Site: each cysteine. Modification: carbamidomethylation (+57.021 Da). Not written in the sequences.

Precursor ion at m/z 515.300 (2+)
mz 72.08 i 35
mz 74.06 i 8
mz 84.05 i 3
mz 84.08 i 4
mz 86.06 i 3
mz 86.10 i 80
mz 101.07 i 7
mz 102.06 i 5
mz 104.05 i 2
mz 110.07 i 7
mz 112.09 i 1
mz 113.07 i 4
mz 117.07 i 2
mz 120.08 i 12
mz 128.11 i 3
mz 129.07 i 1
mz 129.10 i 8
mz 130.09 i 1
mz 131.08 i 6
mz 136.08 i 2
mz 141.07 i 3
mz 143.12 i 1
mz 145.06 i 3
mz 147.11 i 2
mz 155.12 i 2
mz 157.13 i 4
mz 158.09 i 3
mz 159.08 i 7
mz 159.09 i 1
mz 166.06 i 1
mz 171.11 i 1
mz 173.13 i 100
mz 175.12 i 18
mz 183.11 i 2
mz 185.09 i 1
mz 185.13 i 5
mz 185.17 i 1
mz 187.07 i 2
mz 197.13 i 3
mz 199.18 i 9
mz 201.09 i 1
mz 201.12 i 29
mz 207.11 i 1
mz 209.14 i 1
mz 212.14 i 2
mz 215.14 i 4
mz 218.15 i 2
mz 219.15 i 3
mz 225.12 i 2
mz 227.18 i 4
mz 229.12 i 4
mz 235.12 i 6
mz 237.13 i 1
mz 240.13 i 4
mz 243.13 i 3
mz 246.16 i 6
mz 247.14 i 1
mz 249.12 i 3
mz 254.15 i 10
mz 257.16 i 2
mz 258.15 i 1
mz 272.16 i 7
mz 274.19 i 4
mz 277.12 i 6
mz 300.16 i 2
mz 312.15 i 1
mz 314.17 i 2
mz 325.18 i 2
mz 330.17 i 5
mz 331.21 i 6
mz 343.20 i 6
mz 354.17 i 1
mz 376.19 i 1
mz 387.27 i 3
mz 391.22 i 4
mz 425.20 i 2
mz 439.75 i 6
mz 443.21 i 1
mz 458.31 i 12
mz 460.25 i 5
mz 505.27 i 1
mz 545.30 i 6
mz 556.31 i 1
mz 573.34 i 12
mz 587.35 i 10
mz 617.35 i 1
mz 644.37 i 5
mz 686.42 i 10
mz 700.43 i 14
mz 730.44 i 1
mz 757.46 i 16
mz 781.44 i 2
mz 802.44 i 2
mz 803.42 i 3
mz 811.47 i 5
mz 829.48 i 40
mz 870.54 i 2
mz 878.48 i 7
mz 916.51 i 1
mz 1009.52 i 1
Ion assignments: 72.08 V immonium | 74.06 a1 | 84.05 E-H2O immonium | 86.10 L/I immonium | 102.06 E immonium | 112.09 R-NH3 immonium | 157.13 internal AL-CO | 158.09 y1-NH3 | 173.13 a2 | 175.12 y1 | 183.11 b2-H2O | 185.13 internal AL | 201.09 internal EA | 201.12 b2 | 215.14 internal EL-CO | 225.12 internal EL-H2O | 229.12 internal VE | 243.13 internal EL | 257.16 y2-NH3 | 274.19 y2 | 312.15 b3-H2O | 314.17 internal LEA | 330.17 b3 | 387.27 y3 | 443.21 internal ELEA | 458.31 y4 | 587.35 y5 | 700.43 y6 | 811.47 y7-H2O | 829.48 y7
Rank 1: TVELEALVR
P(correct): 99%
Also possible: -
Modifications: none
Explained intensity: 60%
Order not fixed by the main ion series: T1-V2
Likely co-fragmented peptide: ASIAILEGVR/2 at m/z 514.81, with 159.08 b2 | 272.16 b3 | 331.21 y3 | 343.20 b4 | 460.25 y4 | 573.34 y5 | 686.42 y6 | 757.46 y7 | 870.54 y8

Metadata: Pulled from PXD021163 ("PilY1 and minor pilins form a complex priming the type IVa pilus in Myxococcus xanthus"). The analysed material came from Myxococcus xanthus DK 1622. Experimental condition: strain: DK1622 derivative. Digestion was done with trypsin. Spectrometer: Q Exactive.